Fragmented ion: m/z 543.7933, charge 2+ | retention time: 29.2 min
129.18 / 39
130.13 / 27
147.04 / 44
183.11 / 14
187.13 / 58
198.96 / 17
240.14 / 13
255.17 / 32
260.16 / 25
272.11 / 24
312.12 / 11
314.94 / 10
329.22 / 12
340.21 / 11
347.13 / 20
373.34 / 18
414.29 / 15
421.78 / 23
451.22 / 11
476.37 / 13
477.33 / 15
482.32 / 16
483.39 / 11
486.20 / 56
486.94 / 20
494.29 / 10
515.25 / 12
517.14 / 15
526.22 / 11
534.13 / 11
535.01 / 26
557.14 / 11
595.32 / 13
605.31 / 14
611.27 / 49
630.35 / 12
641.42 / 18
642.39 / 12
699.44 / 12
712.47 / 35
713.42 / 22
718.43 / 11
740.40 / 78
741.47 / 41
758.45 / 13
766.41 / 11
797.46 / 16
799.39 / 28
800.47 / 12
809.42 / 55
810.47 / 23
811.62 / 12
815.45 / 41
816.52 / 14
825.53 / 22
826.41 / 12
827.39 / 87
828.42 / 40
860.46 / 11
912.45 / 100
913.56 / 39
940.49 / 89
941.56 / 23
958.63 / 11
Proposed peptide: DRPIEESLK
Confidence: high
Theoretical neutral mass: 1085.5717 Da; Bond coverage: 8 of 8; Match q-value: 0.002; Residues the ladder does not order: none
Annotated peaks:
- 129.18: y1-H2O
- 147.04: y1
- 255.17: b2-NH3
- 260.16: y2
- 272.11: b2
- 329.22: y3-H2O
- 347.13: y3
- 476.37: y4
- 482.32: b4
- 486.20: y8^2
- 535.01: precursor-H2O^2
- 605.31: y5
- 611.27: b5
- 718.43: y6
- 740.40: b6
- 741.47: b6 13C
- 797.46: y7-H2O
- 799.39: a7
- 815.45: y7
- 816.52: y7 13C
- 827.39: b7
- 828.42: b7 13C
- 940.49: b8
- 941.56: b8 13C

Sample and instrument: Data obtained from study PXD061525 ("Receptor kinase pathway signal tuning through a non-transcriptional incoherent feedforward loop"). Sample source (organism): Arabidopsis thaliana. The sample: treatment: CLE45 peptide; material: roots; dose: 20 nM; time: 3 h treatment; extract: anti-GFP immunoprecipitate, gel lane 15-250 kDa. Cleavage enzyme: trypsin. The data come from Orbitrap Fusion. The fragment scans are low resolution (about ±0.5 m/z).